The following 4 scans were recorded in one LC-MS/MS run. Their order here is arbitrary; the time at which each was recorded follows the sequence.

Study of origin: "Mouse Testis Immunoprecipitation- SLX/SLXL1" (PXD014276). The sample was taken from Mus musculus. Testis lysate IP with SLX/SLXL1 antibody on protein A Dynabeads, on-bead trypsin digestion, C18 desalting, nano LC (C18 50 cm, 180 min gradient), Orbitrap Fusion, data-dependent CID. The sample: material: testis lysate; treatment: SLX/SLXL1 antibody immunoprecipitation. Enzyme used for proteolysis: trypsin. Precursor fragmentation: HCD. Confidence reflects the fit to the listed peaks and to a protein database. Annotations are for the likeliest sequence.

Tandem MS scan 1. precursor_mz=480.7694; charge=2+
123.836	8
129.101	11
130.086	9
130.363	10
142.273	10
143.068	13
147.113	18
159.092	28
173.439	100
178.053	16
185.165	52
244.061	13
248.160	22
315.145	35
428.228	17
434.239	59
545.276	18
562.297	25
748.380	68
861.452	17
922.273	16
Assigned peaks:
147.113: y1 +K
248.160: y2 +T
434.239: y3 +W
562.297: y4 +Q
748.380: y5 +W
861.452: y6 +L
129.101: y1-H2O
130.086: y1-NH3
545.276: y4-NH3
185.165: a2
315.145: internal-WQ
428.228: internal-LWQ
159.092: imm. W
Suggested sequence: VLWQWTK, very high
RT (min): 101.3

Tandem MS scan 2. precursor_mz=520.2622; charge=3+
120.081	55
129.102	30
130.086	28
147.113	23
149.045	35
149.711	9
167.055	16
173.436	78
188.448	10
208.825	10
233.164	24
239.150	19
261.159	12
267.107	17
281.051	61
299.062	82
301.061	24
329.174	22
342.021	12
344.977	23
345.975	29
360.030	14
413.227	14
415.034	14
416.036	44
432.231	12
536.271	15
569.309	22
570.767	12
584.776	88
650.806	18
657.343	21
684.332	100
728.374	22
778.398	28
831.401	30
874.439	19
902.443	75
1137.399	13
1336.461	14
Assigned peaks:
147.113: y1 +K
657.343: y5
329.174: y5^2
728.374: y6 +A
569.309: b5
684.332: b6 +D
831.401: b7 +F
902.443: b8 +A
584.776: b10^2 +HE
129.102: y1-H2O
130.086: y1-NH3
239.150: b2-NH3
120.081: b2-NH3^2
874.439: a8
Suggested sequence: VRPTDDFAHEMIK, very high
RT (min): 66.1

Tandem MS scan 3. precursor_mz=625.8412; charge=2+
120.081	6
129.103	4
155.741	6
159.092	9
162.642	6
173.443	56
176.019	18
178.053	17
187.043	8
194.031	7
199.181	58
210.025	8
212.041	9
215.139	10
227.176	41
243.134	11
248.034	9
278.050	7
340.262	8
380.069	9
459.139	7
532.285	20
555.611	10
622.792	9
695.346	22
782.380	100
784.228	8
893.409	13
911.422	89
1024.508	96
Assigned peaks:
532.285: y4
695.346: y5 +Y
782.380: y6 +S
911.422: y7 +E
1024.508: y8 +L
227.176: b2 +LL
340.262: b3 +L
893.409: y7-H2O
199.181: a2
215.139: internal-LE-CO
243.134: internal-LE
Suggested sequence: LLLESYTQQR, very high
RT (min): 84.5

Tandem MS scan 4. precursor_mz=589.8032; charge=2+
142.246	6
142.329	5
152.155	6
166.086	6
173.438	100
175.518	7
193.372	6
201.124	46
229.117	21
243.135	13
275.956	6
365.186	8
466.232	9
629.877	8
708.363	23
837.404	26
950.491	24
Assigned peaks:
365.186: y3 +SMK
466.232: y4 +T
708.363: y6 +LE
837.404: y7 +E
950.491: y8 +L
229.117: b2 +DL
201.124: a2
243.135: internal-LE
Suggested sequence: DLLELETSMK, very high
RT (min): 117.9